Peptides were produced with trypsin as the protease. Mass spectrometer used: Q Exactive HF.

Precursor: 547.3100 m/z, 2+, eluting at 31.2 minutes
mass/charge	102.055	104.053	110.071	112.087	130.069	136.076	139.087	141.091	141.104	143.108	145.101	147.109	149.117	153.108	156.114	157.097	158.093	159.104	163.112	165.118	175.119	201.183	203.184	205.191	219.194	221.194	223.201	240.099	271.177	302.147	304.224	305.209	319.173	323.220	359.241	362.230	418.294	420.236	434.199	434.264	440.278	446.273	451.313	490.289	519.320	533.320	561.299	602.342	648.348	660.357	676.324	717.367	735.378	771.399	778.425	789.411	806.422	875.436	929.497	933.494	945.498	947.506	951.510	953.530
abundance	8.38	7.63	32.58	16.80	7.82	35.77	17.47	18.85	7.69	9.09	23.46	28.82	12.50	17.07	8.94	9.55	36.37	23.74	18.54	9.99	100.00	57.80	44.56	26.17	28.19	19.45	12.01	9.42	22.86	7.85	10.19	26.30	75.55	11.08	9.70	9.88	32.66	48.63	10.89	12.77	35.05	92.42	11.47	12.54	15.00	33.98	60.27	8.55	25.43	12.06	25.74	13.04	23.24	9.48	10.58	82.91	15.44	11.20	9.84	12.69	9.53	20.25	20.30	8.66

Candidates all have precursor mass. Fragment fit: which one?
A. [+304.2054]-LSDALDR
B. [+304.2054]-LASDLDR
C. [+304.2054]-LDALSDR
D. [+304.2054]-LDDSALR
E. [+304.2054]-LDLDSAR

D.

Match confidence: almost certain
Fragment ions:
175.119 y1
446.273 y4
561.299 y5
158.093 y1-NH3
533.320 b2
418.294 b1
305.209 intact tag
676.324 y6
648.348 b3
735.378 b4
271.177 y2-NH3
112.087 imm(R-NH3)
806.422 b5
717.367 b4-H2O
778.425 a5
359.241 y3